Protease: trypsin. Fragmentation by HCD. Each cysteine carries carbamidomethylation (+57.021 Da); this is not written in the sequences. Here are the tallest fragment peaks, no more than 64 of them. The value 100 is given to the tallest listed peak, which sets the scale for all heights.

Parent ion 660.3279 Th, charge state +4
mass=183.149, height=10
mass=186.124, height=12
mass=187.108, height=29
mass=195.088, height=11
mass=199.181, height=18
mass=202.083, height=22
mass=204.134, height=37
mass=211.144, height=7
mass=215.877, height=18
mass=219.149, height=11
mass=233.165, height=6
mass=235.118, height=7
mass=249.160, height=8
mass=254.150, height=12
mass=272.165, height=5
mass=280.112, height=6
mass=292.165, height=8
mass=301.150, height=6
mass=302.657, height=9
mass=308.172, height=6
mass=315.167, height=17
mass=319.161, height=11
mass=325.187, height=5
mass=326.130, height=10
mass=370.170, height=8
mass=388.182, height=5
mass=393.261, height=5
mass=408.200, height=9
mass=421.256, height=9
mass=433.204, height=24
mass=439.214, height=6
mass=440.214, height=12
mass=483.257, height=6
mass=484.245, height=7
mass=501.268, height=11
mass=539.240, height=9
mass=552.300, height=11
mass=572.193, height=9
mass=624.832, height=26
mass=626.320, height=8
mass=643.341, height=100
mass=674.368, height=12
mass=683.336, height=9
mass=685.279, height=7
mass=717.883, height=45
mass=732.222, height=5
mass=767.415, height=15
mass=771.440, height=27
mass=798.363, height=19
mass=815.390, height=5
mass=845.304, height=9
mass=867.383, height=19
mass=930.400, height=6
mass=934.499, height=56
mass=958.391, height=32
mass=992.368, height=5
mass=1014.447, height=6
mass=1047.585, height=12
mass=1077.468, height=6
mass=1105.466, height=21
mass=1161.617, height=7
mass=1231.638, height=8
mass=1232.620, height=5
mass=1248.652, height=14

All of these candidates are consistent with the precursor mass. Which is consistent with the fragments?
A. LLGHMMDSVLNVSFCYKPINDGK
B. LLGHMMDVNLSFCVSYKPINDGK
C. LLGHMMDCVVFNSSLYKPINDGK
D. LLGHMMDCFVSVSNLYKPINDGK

D
In terms of matched b and y ions, the counts are 10 for A, 10 for B, 12 for C and 19 for D.

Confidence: 0.99
Annotation: y2 = 204.134, y3 = 319.161, y4 = 433.204, y6 = 643.341, y7 = 771.440, y8 = 934.499, y9 = 1047.585, y10 = 1161.617, y11 = 1248.652, y11++ = 624.832, y12++ = 674.368, y13++ = 717.883, y14++ = 767.415, b4 = 421.256, b5 = 552.300, b6 = 683.336, b7 = 798.363, b8 = 958.391, b9 = 1105.466, y2-H2O = 186.124, y2-NH3 = 187.108, y3-H2O = 301.150, y6-NH3 = 626.320, y11-NH3 = 1231.638, a2 = 199.181, a4 = 393.261, a8 = 930.400, a9 = 1077.468, internal-PI-CO = 183.149, internal-GH = 195.088, internal-SN = 202.083, internal-PI = 211.144, internal-YK = 292.165, internal-LGH = 308.172, internal-SNL = 315.167, internal-PIN = 325.187, internal-GHM = 326.130, internal-SVSN = 388.182, internal-LGHM = 439.214, internal-PIND = 440.214